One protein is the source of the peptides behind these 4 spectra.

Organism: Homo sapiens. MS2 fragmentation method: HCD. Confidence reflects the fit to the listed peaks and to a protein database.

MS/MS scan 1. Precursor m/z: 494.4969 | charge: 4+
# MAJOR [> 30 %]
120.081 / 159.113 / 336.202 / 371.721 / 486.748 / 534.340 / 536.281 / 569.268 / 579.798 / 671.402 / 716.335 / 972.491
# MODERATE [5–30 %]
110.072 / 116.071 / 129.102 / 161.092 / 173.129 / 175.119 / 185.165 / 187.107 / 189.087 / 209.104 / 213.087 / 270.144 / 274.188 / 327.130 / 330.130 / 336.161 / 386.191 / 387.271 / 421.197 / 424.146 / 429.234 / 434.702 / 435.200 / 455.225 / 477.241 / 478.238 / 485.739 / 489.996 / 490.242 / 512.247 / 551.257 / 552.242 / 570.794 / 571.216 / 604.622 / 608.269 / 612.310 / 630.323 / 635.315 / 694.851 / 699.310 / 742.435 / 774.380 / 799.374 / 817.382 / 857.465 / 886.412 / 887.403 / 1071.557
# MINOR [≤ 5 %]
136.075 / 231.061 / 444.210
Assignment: KPDNGGFTSVDDAHFLVR
Confidence in the match: near certain
Peak assignments: imm H (110.07), imm F (120.08), internal SV-CO (159.11), internal TS-CO (161.09), y1 (175.12), internal SV (187.11), internal TS (189.09), internal AH (209.10), internal PD (213.09), internal DD (231.06), y2 (274.19), internal PDN (327.13), internal VDD (330.13), y5++ (336.20), y6++ (371.72), y3 (387.27), y7++ (429.23), b4 (455.23), y8-NH3++ (478.24), y8++ (486.75), precursor-H2O++++ (490.00), precursor-NH3++++ (490.24), b5 (512.25), y4 (534.34), y9++ (536.28), b6-H2O (551.26), b6-NH3 (552.24), b6 (569.27), y10-H2O++ (570.79), y10++ (579.80), b12-H2O++ (608.27), y11++ (630.32), y5 (671.40), y12-H2O++ (694.85), b7-NH3 (699.31), b7 (716.34), y6 (742.44), b8-H2O (799.37), b8 (817.38), y7 (857.47), b9-H2O (886.41), y8 (972.49), y9 (1071.56)

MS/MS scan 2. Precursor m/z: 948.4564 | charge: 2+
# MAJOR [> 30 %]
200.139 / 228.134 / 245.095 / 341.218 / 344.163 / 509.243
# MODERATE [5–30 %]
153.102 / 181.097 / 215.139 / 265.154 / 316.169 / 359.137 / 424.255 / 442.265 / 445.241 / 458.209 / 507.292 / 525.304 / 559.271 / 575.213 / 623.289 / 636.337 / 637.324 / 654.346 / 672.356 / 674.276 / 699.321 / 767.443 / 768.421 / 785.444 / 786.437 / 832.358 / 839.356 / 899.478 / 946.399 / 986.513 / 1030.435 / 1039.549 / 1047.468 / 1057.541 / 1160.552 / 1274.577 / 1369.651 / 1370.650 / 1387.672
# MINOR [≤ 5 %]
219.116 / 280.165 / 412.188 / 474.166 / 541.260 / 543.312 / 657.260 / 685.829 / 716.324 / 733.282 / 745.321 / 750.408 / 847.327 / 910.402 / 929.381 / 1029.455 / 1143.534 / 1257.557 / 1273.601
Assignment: NIITTELNSATDNPM(+15.99)VF
Confidence in the match: near certain
Peak assignments: a2 (200.14), internal IT (215.14), b2 (228.13), internal PM(+15.99) (245.10), y2 (265.15), b3 (341.22), internal PM(+15.99)V (344.16), internal NPM(+15.99) (359.14), y3 (412.19), b4-H2O (424.26), b4 (442.27), y4-CH4SO (445.24), internal NPM(+15.99)V (458.21), internal DNPM(+15.99) (474.17), y4 (509.24), b5-H2O (525.30), b5 (543.31), y5 (623.29), b6-H2O (654.35), b6 (672.36), b7-NH3 (768.42), b7 (785.44), y7 (839.36), b8 (899.48), y8 (910.40), b9 (986.51), b10-H2O (1039.55), y10-CH4SO (1047.47), b10 (1057.54), y11-CH4SO (1160.55), b13-H2O (1369.65), b13-NH3 (1370.65), b13 (1387.67)

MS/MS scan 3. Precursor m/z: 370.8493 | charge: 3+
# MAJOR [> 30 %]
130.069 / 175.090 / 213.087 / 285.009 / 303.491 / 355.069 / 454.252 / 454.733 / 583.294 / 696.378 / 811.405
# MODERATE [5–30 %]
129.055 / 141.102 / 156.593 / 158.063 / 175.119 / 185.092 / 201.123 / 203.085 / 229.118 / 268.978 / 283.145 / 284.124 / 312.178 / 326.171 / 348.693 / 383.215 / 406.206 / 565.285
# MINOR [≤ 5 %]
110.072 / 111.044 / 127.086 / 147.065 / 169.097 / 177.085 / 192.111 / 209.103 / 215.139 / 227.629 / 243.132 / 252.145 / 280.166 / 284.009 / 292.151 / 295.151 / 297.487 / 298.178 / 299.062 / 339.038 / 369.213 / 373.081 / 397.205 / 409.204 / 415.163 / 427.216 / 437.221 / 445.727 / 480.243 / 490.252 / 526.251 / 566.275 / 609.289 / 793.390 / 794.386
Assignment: MAPDIEAAHR
Confidence in the match: near certain
Peak assignments: imm H (110.07), internal AP-CO (141.10), y2++ (156.59), internal AP (169.10), a2 (175.09), y1 (175.12), internal PD-CO (185.09), y3++ (192.11), internal DI-CO (201.12), b2 (203.09), internal AH (209.10), internal PD (213.09), internal IE-CO (215.14), y4++ (227.63), internal DI (229.12), internal IE (243.13), y5-H2O++ (283.15), internal APD (284.12), y5++ (292.15), y2-NH3 (295.15), y8+++ (303.49), y2 (312.18), internal PDI (326.17), y6++ (348.69), y3 (383.22), y7-H2O++ (397.21), y7++ (406.21), b4 (415.16), y4-NH3 (437.22), y8-H2O++ (445.73), y4 (454.25), y8++ (454.73), y9++ (490.25), internal PDIEA (526.25), y5-H2O (565.29), y5 (583.29), y6 (696.38), y7-H2O (793.39), y7-NH3 (794.39), y7 (811.41)

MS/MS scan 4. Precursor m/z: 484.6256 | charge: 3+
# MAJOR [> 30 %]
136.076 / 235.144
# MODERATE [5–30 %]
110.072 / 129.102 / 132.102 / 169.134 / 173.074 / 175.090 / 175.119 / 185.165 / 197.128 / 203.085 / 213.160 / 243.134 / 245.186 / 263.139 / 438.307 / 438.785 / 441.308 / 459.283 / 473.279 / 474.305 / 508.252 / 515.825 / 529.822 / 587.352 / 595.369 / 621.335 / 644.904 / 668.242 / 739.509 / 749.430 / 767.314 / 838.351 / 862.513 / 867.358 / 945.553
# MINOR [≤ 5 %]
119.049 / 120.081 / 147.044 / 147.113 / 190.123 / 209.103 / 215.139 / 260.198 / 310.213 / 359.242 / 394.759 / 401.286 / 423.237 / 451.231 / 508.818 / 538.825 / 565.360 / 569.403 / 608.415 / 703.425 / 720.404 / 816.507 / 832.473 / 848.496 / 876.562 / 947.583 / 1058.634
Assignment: YVLEAHGLKPVIL
Confidence in the match: near certain
Peak assignments: imm H (110.07), y1 (132.10), imm Y (136.08), internal PV-CO (169.13), internal VL-CO (185.17), internal PV (197.13), internal AH (209.10), internal VL (213.16), internal LE-CO (215.14), a2 (235.14), internal LE (243.13), y2 (245.19), b2 (263.14), internal PVI (310.21), internal LKPV (438.31), y8++ (438.79), y4 (441.31), internal LEAH (451.23), y9++ (474.31), y10-H2O++ (529.82), y10++ (538.83), y5 (569.40), y11++ (595.37), y12++ (644.90), y7 (739.51), y8 (876.56), y10-H2O (1058.63)

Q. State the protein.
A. Histidine ammonia-lyase (HAL, P42357).

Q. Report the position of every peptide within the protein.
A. KPDNGGFTSVDDAHFLVR (39-56), YVLEAHGLKPVIL (285-297), NIITTELNSATDNPMVF (416-432), MAPDIEAAHR (596-605).

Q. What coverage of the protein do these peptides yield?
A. The covered part amounts to 58 of 657 residues (9%).